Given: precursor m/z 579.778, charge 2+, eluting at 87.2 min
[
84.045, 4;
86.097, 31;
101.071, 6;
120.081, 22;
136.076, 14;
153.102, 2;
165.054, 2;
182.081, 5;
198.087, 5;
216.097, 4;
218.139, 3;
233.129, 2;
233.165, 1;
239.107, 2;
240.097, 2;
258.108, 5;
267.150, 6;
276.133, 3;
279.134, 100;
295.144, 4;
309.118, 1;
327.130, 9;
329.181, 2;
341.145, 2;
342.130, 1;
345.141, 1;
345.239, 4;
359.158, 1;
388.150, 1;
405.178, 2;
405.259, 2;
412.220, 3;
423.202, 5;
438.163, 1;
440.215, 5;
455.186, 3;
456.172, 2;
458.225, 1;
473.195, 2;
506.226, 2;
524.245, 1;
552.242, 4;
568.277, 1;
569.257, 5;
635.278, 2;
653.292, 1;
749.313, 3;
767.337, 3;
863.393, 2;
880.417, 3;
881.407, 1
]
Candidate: FFQETNIPY (0.99)
Modified residues: none; Calculated mass: 1157.5393 Da; Backbone bonds with an ion: 7 of 8; From protein: UBA-like domain-containing protein 1 (UBALD1, Q8TB05)
Peak assignments: 84.05 (imm. E-H2O), 86.10 (imm. L/I), 101.07 (imm. Q), 120.08 (imm. F), 136.08 (imm. Y), 182.08 (y1), 198.09 (int TN-H2O), 216.10 (int TN), 240.10 (int QE-H2O), 258.11 (int QE), 267.15 (a2), 276.13 (int FQ), 279.13 (y2), 295.14 (b2), 327.13 (int ETN-H2O), 329.18 (int TNI), 341.15 (int QET-H2O), 345.14 (int ETN), 359.16 (int QET), 405.18 (int FQE), 423.20 (b3), 458.23 (int ETNI), 506.23 (int FQET), 552.24 (b4), 635.28 (b5-H2O), 653.29 (b5), 767.34 (b6), 863.39 (b7-NH3), 880.42 (b7)

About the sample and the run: Source organism: Homo sapiens. Sample details: extract: MHC class I immunoprecipitated peptides. Was there a digestion step? No, the peptides were measured without protease treatment. Spectra from orbitrap.